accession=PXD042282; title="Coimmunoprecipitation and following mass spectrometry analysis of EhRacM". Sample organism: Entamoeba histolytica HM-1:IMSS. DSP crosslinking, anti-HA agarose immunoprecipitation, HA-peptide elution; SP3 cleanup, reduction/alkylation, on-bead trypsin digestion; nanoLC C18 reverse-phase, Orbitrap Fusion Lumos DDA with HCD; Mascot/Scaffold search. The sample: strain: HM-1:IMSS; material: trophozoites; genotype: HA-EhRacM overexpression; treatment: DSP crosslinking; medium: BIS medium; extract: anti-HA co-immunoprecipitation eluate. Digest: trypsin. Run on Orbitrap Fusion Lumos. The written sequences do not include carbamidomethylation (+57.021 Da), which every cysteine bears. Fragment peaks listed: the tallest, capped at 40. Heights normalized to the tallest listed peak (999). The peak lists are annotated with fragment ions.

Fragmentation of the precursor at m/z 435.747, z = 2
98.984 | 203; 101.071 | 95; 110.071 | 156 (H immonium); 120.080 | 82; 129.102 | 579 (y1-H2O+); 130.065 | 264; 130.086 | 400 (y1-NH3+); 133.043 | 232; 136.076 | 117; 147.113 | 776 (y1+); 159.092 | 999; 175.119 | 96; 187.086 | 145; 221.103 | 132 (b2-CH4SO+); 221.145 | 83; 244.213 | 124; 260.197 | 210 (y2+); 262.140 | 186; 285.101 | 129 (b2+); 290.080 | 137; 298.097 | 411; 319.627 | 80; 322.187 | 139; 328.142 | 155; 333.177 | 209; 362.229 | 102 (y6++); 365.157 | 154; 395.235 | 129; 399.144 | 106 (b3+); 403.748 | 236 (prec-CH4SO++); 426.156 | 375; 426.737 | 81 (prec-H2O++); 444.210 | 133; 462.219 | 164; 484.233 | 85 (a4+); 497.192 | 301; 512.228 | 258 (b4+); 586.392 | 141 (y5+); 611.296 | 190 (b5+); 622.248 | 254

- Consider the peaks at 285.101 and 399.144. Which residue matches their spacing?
  Spacing 114.043 -> asparagine (N), residue mass 114.043.

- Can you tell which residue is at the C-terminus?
  K, lysine.

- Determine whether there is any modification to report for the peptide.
  Yes, specifically oxidation on M1.

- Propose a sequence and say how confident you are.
  M[Oxidation]HNIVLK [confident, 99%]

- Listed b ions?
  b2, b3, b4 and b5.

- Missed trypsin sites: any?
  None were missed.